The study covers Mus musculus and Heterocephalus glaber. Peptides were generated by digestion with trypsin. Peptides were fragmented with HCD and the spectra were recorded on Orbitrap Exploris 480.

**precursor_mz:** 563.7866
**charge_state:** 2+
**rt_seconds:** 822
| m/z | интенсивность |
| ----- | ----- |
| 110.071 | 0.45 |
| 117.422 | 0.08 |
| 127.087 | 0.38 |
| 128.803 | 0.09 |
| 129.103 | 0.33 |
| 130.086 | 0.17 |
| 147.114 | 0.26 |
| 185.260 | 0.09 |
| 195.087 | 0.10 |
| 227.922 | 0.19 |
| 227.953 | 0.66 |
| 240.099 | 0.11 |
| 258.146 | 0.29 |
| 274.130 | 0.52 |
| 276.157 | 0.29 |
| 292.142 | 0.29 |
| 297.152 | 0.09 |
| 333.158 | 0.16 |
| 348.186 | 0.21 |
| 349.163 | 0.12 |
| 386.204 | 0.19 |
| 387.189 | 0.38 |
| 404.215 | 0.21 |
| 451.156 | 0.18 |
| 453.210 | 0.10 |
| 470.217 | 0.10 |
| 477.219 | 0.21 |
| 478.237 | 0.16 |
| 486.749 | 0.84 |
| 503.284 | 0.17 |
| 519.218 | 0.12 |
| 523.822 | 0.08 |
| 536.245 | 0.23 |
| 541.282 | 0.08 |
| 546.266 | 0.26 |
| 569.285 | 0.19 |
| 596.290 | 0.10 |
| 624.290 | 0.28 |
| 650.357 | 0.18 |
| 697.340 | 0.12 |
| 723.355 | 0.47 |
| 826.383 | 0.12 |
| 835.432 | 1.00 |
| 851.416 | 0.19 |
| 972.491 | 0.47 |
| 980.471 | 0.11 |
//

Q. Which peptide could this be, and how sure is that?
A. GPHGQFVQEK 99%

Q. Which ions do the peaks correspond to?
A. 147.114 = y1 | 276.157 = y2 | 404.215 = y3 | 503.284 = y4 | 650.357 = y5 | 835.432 = y7 | 972.491 = y8 | 486.749 = y8++ | 292.142 = b3 | 349.163 = b4 | 477.219 = b5 | 624.290 = b6 | 723.355 = b7 | 851.416 = b8 | 980.471 = b9 | 129.103 = y1-H2O | 130.086 = y1-NH3 | 258.146 = y2-H2O | 386.204 = y3-H2O | 387.189 = y3-NH3 | 478.237 = y8-NH3++ | 274.130 = b3-H2O | 127.087 = a2 | 195.087 = internal HG | 333.158 = internal GQF | 470.217 = internal HGQF | 110.071 = immonium H